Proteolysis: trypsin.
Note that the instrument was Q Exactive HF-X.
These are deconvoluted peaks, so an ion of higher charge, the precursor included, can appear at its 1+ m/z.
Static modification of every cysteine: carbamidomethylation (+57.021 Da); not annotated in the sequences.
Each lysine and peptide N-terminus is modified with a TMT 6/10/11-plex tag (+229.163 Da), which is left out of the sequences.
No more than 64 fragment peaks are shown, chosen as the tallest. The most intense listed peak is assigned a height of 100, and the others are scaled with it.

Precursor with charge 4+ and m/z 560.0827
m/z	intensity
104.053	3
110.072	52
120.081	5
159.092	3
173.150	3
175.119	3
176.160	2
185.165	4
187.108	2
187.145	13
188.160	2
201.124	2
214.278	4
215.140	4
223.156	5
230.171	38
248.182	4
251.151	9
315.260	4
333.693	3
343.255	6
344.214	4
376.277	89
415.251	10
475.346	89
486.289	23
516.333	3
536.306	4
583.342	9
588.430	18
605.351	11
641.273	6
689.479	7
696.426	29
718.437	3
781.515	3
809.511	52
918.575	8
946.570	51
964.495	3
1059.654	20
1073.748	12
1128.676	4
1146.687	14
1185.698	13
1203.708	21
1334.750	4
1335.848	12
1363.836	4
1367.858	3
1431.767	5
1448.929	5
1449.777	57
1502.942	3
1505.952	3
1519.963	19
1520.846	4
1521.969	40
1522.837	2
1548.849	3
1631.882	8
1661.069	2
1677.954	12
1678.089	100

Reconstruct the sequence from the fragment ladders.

Precursor m/z 560.0827 at 4+ works out to 2236.302 Da neutral mass.

y ladder, read from the C-terminal end, beginning with water plus a proton (19.018):
y1 376.277: +357.259 = K(+229.16)
y2 475.346: +99.069 = V
y3 588.430: +113.084 = L/I
y4 689.479: +101.049 = T
The whole peptide (MH+) lies 1547.83 above the last y ion, matching unidentified residues

b ions in order from the N-terminus, measured from a proton (1.007):
b1 344.214: +343.207 = N with the terminal +229.16
b2 415.251: +71.037 = A
b3 486.289: +71.038 = A
b4 583.342: +97.053 = P
b5 696.426: +113.084 = L/I
b6 809.511: +113.085 = L/I
b7 946.570: +137.059 = H
b8 1059.654: +113.084 = L/I
b9 1146.687: +87.033 = S
b10 1203.708: +57.021 = G
b11 1334.750: +131.042 = M
b12 1449.777: +115.027 = D
b13 1548.849: +99.072 = V

The matched sequence, NAAPILHLSGMDVTIVK, has a theoretical mass of 2236.302 Da. The mass differences alone cannot distinguish L from I.

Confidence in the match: high, 99%
Assigned peaks:
mz,ion
475.35,y2
376.28,y1
1449.78,b12
809.51,b6
110.07,immonium H
946.57,b7
230.17,intact tag
696.43,b5
486.29,b3
1203.71,b10
1059.65,b8
588.43,y3
1146.69,b9
187.15,internal TI-28
1185.70,b10-18
415.25,b2
251.15,internal LH
583.34,b4
1631.88,b14-18
918.58,a7
689.48,y4
223.16,internal LH-28
1431.77,b12-18
1520.85,a13
1128.68,b9-18
1334.75,b11
215.14,internal TI
344.21,b1
781.52,a6
1548.85,b13
104.05,immonium M
201.12,internal LS